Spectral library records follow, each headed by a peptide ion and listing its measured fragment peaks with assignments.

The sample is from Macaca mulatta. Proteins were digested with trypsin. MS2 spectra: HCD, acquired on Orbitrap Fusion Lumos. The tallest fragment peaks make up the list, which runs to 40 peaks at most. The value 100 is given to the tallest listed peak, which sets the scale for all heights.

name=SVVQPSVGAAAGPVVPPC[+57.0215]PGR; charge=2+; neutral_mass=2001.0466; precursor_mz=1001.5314
# mass/charge  intensity  annotation
159.113  11  a2+
168.065  4
178.202  11
178.222  17
187.108  16  b2+
204.086  13
228.135  17  internal-VQ
266.151  4
286.176  14  b3+
290.087  7
303.203  5
329.195  8  y3+
412.218  5  internal-VQPS
414.234  5  b4+
465.252  4
483.256  4  internal-PSVGAA
554.294  5
586.282  5  y5+
666.308  7  y6-NH3+
679.383  4  b7-H2O+
683.331  100  y6+
782.397  6  y7+
784.402  4
794.910  5  y17++
807.445  5  b9-H2O+
849.936  7  y18-H2O++
906.516  7
967.530  4  b11+
978.523  19  y9+
979.514  7
1035.541  34  y10+
1106.581  22  y11+
1177.619  15  y12+
1248.653  8  y13+
1305.676  42  y14+
1404.754  6  y15+
1405.736  5
1491.762  5  y16+
1492.781  7
1588.826  53  y17+
Match confidence: high, 99%

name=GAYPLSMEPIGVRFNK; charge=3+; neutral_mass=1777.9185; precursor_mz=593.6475
# mass/charge  intensity  annotation
147.113  6  y1+
158.093  7
178.212  38
183.149  51  internal-PL-CO
186.087  5
191.085  7
211.144  29  internal-PL
247.108  7
261.123  7  internal-YP
261.157  7  y2+
292.130  12  b3+
298.177  25  internal-PLS
348.121  7  internal-SME
355.071  7
445.240  7
465.780  28  y8++
496.608  52  y13+++
521.294  9  y9-H2O++
530.275  9
550.964  9  y14+++
558.262  28  internal-PLSME
564.328  6  y4+
595.827  10  y10++
639.340  59  y11++
695.881  28  y12++
703.390  5  y6-NH3+
720.416  30  y6+
723.391  8
724.376  5
735.906  8
744.407  82  y13++
833.499  10  y7+
871.465  6
913.525  6  y8-NH3+
930.555  100  y8+
1059.597  20  y9+
1190.646  8  y10+
1259.668  5  y11-H2O+
1277.667  30  y11+
1390.738  6
Match confidence: high, 99%